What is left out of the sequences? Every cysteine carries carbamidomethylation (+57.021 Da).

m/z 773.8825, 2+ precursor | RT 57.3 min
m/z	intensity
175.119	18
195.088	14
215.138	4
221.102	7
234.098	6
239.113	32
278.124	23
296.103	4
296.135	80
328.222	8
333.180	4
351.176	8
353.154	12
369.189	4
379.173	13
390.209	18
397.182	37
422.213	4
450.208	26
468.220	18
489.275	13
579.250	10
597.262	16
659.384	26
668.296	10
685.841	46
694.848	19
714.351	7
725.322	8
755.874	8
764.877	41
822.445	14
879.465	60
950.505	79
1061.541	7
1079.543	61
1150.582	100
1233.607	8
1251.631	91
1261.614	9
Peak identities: 175.12 (y1), 390.21 (y4), 489.28 (y5), 659.38 (y7), 822.45 (y8), 879.47 (y9), 950.51 (y10), 1079.54 (y11), 1150.58 (y12), 1251.63 (y13), 694.85 (y14++), 296.14 (b3), 397.18 (b4), 468.22 (b5), 597.26 (b6), 668.30 (b7), 725.32 (b8), 1061.54 (y11-H2O), 685.84 (y14-H2O++), 714.35 (y15-H2O++), 278.12 (b3-H2O), 379.17 (b4-H2O), 450.21 (b5-H2O), 579.25 (b6-H2O), 369.19 (a4), 764.88 (prec-H2O++), 195.09 (internal GH), 221.10 (internal HT-H2O), 239.11 (internal HT)
First choice: TGHTAEAGYGLVGSAR (confidence 99%)
Chemical formula: C65H103N21O23; Calculated monoisotopic mass: 1545.7536 Da; Intensity explained: 92%; Bonds covered: 11 of 15; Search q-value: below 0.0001; Protein's organism: Ruegeria pomeroyi; Order not shown by the fragments: T1-G2, G10-L11, G13-A15

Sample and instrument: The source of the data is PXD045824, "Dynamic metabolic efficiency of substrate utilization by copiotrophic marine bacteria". The study covers Alteromonas macleodii and Ruegeria pomeroyi DSS-3. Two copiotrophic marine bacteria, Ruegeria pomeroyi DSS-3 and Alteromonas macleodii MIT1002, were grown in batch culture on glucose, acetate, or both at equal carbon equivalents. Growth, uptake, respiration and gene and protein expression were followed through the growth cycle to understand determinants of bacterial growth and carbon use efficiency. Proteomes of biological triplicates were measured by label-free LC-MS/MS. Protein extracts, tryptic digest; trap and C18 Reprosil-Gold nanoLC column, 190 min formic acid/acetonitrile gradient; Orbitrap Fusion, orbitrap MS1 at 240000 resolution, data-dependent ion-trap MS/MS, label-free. Experimental condition: strain: DSS-3; material: cells; medium: acetate. The digestion used trypsin. The mass spectrometer used for acquisition was Orbitrap Fusion.